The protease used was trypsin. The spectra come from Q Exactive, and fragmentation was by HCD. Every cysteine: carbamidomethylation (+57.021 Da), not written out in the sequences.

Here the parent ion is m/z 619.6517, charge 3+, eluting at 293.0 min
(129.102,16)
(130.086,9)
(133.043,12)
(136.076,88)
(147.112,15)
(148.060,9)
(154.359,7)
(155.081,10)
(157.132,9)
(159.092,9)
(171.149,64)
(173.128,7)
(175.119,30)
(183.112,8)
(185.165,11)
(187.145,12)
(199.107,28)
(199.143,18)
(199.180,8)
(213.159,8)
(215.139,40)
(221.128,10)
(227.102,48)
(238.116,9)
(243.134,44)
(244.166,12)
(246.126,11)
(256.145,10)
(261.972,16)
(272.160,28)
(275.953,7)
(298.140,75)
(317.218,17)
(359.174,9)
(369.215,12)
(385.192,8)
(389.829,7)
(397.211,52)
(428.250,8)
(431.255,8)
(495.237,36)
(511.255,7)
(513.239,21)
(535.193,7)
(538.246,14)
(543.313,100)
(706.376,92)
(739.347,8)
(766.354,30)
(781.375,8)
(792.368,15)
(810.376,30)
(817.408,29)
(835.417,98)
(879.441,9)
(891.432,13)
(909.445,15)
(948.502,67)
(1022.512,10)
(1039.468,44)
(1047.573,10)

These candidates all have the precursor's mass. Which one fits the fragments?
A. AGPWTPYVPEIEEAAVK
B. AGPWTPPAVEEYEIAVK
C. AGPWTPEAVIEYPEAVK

Option C.

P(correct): 0.99
Fragment annotation: 147.112 -> y1 | 317.218 -> y3 | 543.313 -> y5 | 272.160 -> y5++ | 706.376 -> y6 | 835.417 -> y7 | 948.502 -> y8 | 1047.573 -> y9 | 739.347 -> b7 | 810.376 -> b8 | 909.445 -> b9 | 129.102 -> y1-H2O | 130.086 -> y1-NH3 | 428.250 -> y4-H2O | 817.408 -> y7-H2O | 495.237 -> b5-H2O | 792.368 -> b8-H2O | 891.432 -> b9-H2O | 155.081 -> internal GP | 185.165 -> internal VI-CO | 199.107 -> internal TP | 213.159 -> internal VI | 215.139 -> internal IE-CO | 227.102 -> internal PE | 243.134 -> internal IE | 298.140 -> internal PEA | 397.211 -> internal PEAV | 136.076 -> immonium Y | 159.092 -> immonium W